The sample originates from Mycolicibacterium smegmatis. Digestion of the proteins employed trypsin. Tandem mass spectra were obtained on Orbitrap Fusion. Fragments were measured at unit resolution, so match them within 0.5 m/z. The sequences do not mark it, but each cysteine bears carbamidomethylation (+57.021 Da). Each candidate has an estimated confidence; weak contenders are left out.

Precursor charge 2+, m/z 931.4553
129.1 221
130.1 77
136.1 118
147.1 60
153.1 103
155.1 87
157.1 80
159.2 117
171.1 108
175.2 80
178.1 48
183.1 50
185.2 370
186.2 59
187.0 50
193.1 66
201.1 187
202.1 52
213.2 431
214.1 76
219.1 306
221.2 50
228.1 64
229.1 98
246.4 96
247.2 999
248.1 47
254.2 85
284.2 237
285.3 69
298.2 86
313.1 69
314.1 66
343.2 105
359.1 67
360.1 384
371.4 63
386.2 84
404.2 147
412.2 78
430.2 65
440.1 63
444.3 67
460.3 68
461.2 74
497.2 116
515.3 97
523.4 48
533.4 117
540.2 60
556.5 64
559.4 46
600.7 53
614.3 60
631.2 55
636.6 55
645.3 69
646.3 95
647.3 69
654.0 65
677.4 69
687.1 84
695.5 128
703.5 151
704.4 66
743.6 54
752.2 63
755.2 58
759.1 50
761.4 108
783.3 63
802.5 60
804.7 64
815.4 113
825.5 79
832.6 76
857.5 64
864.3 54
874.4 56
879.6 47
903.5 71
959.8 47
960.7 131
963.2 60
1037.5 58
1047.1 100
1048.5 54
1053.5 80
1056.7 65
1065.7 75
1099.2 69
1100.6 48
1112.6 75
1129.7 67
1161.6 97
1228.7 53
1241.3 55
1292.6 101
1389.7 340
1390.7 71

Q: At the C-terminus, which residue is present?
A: K = lysine.

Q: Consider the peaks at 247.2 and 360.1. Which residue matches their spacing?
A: The residue matching the gap of 112.9 is leucine or isoleucine (L/I), residue mass 113.1.

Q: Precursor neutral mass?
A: From (m/z − 1.00728) × 2 we get 1860.896 Da.

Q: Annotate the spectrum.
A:
  147.1 y1
  404.2 y4
  533.4 y5
  703.5 y7
  832.6 y8
  903.5 y9
  960.7 y10
  1161.6 y12
  1292.6 y13
  1389.7 y14
  695.5 y14 2+
  247.2 b2
  360.1 b3
  815.4 b7
  129.1 y1-H2O
  386.2 y4-H2O
  614.3 y6-H2O
  229.1 b2-H2O
  219.1 a2
  515.3 y5-H2O or y11-H2O 2+
  704.4 y7 isotope
  1390.7 y14 isotope

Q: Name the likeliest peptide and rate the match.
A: DMILPMNSGAEAVESGIK (confidence 99%)

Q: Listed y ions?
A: y1, y4, y5, y7, y8, y9, y10, y12, y13 and y14.

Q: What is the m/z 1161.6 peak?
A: At m/z 1161.6: y12, corresponding to the last 12 residues (NSGAEAVESGIK), charge 1+.

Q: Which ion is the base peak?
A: You are looking at b2 at m/z 247.2, which corresponds to the first 2 residues (DM), charge 1+.